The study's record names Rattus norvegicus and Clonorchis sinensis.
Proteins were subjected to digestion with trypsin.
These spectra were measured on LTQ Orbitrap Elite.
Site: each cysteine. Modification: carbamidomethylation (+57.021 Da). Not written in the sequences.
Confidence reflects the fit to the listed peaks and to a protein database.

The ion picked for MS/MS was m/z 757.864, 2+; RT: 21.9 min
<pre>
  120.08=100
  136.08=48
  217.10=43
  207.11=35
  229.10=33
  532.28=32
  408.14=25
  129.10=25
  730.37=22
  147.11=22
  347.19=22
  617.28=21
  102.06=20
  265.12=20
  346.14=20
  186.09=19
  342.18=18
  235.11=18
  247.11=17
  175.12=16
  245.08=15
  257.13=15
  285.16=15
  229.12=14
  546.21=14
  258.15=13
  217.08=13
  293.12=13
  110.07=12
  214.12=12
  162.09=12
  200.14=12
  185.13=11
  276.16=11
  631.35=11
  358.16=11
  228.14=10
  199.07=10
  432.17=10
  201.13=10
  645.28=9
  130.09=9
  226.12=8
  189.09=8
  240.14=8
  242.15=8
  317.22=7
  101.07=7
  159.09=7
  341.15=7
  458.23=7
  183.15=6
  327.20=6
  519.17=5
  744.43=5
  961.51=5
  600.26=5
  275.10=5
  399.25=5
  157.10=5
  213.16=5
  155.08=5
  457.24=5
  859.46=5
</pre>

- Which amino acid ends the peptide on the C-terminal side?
  Residue: lysine (K).

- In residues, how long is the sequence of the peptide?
  13 residues.

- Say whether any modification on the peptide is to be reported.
  No, none.

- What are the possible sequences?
    FSEYEDLVGQAEK: very high, 99%

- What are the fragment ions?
  y(1)+ +K (147.11), y(2)+ +E (276.16), y(3)+ +A (347.19), y(5)+ +GQ (532.28), y(6)+ +V (631.35), y(7)+ +L (744.43), y(8)+ +D (859.46), b(2)+ +FS (235.11), y(1)-H2O+ (129.10), y(1)-NH3+ (130.09), y(2)-H2O+ (258.15), y(4)-NH3+ (458.23), b(2)-H2O+ (217.10), b(3)-H2O+ (346.14), a(2)+ (207.11), int. VG (157.10), int. GQ (186.09), int. SE-CO (189.09), int. SE-H2O (199.07), int. DL-CO (201.13), int. LV (213.16), int. SE (217.08), int. DL (229.12), int. ED (245.08), int. GQA (257.13), int. EY-CO (265.12), int. EY-H2O (275.10), int. VGQ (285.16), int. EY (293.12), int. EDL (358.16), int. YED (408.14), int. EDLV (457.24), imm(Q) (101.07), imm(E) (102.06), imm(F) (120.08), imm(Y) (136.08)

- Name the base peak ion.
  The ion at m/z 120.08 is imm(F), corresponding to the immonium ion of phenylalanine.

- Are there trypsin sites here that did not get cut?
  Zero.

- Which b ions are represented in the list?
  b2.